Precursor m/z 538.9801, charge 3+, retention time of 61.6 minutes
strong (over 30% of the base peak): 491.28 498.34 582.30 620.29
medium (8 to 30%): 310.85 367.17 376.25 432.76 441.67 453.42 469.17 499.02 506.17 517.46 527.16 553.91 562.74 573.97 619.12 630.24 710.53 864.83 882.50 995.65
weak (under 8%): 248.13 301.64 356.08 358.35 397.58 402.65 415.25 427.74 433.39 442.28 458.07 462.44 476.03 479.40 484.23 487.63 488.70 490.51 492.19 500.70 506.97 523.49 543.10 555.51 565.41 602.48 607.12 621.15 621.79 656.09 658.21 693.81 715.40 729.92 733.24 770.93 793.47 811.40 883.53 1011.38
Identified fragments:
* 376.25 = y(1)
* 491.28 = y(2)
* 620.29 = y(3)
* 310.85 = y(3)^2
* 367.17 = y(4)^2
* 453.42 = y(6)^2
* 517.46 = y(8)^2
* 573.97 = y(9)^2
* 630.24 = y(10)^2
* 356.08 = b(3)
* 469.17 = b(4)
* 582.30 = b(5)
* 710.53 = b(7)
* 811.40 = b(8)
* 882.50 = b(9)
* 441.67 = b(9)^2
* 995.65 = b(10)
* 498.34 = b(10)^2
* 562.74 = b(11)^2
* 715.40 = y(4)-H2O
* 793.47 = b(8)-H2O
* 432.76 = b(9)-H2O^2
* 553.91 = b(11)-H2O^2
* 492.19 = y(2) M+1
* 621.15 = y(3) M+1
* 883.53 = b(9) M+1
Best hit: NLQLLGATAIEDK(+229.16)
Est. probability: 0.99
Modifications: a TMT 6/10/11-plex tag on K13
Molecular formula: C68[13C]4H124N17[15N]O23
Monoisotopic mass: 1613.9191 Da
Intensity explained: 75%
Bonds covered: 9 of 12
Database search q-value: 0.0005
Precursor neutral mass: 1613.918 Da
Residues whose order the peaks leave open: N1-Q3, G6-A7

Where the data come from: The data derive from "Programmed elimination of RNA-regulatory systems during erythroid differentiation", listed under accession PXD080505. The study's record names Homo sapiens and Mus musculus. Sample details: material: sorted blood reticulocytes; method: TMT multiplexed, SPS-MS3 with FAIMS; fraction: BPRP fraction 01. Enzyme: trypsin. Which fragmentation method? CID. Low-resolution MS/MS; allow 0.5 m/z on fragment masses.